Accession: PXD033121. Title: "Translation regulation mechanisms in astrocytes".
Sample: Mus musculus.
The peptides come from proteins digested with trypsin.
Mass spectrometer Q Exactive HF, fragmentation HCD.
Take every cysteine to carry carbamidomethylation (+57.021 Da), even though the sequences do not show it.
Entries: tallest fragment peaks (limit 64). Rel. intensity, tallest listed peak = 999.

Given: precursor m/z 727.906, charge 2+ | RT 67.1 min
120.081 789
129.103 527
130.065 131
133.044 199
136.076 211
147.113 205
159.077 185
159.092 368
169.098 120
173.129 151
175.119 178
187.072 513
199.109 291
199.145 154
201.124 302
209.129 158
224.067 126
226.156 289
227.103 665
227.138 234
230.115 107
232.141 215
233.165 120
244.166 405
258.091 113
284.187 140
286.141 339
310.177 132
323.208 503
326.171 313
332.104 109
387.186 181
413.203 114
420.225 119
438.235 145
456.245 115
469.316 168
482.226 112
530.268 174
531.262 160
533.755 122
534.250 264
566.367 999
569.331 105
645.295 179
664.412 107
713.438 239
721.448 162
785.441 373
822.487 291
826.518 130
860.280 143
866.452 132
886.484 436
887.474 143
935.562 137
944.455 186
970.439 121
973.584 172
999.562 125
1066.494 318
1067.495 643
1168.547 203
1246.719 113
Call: (+42.01)-LATQLTGPVM(+15.99)PIR (0.35)
Precursor neutral mass: 1453.797 Da
Ions assigned:
  175.12 y1
  199.15 a2
  209.13 b2-H2O
  227.14 b2
  310.18 b3-H2O
  438.24 b4-H2O
  456.25 b4
  569.33 b5
  664.41 y6-CH4SO
  785.44 y7
  822.49 y8-CH4SO
  886.48 y8
  999.56 y9